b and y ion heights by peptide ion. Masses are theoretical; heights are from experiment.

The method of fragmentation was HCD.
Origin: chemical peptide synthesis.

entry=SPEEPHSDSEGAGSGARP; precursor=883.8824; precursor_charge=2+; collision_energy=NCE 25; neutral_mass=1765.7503
(314.135,9%) b3
(443.177,28%) b4
(614.271,15%) y13++
(662.797,100%) y14++
(677.289,12%) b6
(727.319,23%) y15++
(791.840,24%) y16++
(826.351,19%) b17++
(840.366,20%) y17++
(888.417,14%) y10
(1090.476,21%) y12
(1324.588,46%) y14
$$$$

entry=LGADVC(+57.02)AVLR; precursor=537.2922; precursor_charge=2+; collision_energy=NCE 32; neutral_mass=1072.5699
(171.113,56%) b2
(175.119,14%) y1
(242.150,14%) b3
(288.203,13%) y2
(309.673,4%) y5++
(357.177,27%) b4
(359.207,8%) y6++
(387.271,11%) y3
(416.721,2%) y7++
(452.239,2%) y8++
(456.245,5%) b5
(458.309,29%) y4
(480.750,1%) y9++
(616.276,2%) b6
(618.339,100%) y5
(687.313,1%) b7
(717.408,44%) y6
(786.381,1%) b8
(832.435,47%) y7
(899.466,1%) b9
(903.472,29%) y8
(960.493,70%) y9
$$$$

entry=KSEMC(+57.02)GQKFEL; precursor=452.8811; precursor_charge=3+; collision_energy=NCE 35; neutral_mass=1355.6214
(132.102,100%) y1
(216.134,9%) b2
(261.145,1%) y2
(345.177,29%) b3
(475.215,2%) b8++
(476.217,28%) b4
(536.308,13%) y4
(548.749,13%) b9++
(613.271,6%) b10++
(636.248,9%) b5
(664.366,2%) y5
(693.269,8%) b6
(721.388,5%) y6
(821.328,22%) b7
(949.423,7%) b8
$$$$

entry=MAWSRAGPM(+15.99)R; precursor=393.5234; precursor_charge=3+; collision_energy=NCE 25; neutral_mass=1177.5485
(175.119,6%) y1
(203.085,11%) b2
(210.107,1%) y3++
(322.154,1%) y2
(352.187,1%) y6++
(389.164,1%) b3
(395.703,16%) y7++
(419.207,1%) y3
(476.229,2%) y4
(488.743,86%) y8++
(524.261,100%) y9++
(547.266,2%) y5
$$$$

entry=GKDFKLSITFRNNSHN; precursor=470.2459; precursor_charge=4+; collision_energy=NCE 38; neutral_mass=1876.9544
(133.061,100%) y1
(186.124,64%) b2
(270.120,36%) y2
(301.151,56%) b3
(345.203,13%) b6++
(357.152,12%) y3
(444.707,10%) y7++
(448.219,21%) b4
(495.231,34%) y8++
(551.773,22%) y9++
(576.314,15%) b5
(595.289,66%) y10++
(651.831,32%) y11++
(715.879,15%) y12++
(776.430,8%) b7
(888.407,13%) y7
(989.455,22%) y8
$$$$